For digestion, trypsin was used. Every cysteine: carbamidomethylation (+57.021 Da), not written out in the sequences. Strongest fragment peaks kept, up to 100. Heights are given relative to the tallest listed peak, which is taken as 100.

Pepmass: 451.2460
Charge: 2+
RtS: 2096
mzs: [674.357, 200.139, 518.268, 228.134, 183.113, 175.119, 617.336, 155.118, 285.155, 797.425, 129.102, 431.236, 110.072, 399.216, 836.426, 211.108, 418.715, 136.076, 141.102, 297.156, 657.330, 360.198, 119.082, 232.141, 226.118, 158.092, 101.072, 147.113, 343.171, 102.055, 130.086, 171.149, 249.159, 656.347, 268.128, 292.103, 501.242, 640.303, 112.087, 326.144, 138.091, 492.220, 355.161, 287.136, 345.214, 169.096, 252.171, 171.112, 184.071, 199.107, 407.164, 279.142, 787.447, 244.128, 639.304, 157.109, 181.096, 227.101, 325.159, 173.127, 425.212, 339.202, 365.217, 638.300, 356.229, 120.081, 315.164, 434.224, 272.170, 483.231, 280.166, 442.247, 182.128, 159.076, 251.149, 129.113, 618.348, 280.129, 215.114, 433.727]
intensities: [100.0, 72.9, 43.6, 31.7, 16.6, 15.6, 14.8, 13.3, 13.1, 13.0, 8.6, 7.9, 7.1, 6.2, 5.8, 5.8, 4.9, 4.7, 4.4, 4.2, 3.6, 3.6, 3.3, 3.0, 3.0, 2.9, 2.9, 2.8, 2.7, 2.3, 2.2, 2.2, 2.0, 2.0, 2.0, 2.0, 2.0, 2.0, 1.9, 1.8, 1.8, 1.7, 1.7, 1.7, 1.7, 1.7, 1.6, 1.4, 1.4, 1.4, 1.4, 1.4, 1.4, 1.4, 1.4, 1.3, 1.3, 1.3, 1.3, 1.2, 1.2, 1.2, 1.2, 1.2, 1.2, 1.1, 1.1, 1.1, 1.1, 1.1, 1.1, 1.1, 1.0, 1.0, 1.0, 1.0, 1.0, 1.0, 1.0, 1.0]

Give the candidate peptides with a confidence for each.
NLGVSAQGR
Confidence in the match: 99%
Also possible: n/a

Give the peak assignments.
175.119 -> y1, 232.141 -> y2, 360.198 -> y3, 431.236 -> y4, 518.268 -> y5, 617.336 -> y6, 674.357 -> y7, 787.447 -> y8, 228.134 -> b2, 285.155 -> b3, 157.109 -> y1-H2O, 158.092 -> y1-NH3, 215.114 -> y2-NH3, 343.171 -> y3-NH3, 501.242 -> y5-NH3, 656.347 -> y7-H2O, 657.330 -> y7-NH3, 211.108 -> b2-NH3, 268.128 -> b3-NH3, 200.139 -> a2, 159.076 -> SA internal, 171.112 -> LG internal, 226.118 -> GVS-H2O internal, 244.128 -> GVS internal, 287.136 -> SAQ internal, 315.164 -> GVSA internal, 101.072 -> Imm-Q, 112.087 -> Imm-R-NH3, 129.113 -> Imm-R

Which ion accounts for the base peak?
m/z 674.357 is y7: the last 7 residues (GVSAQGR), charge 1+.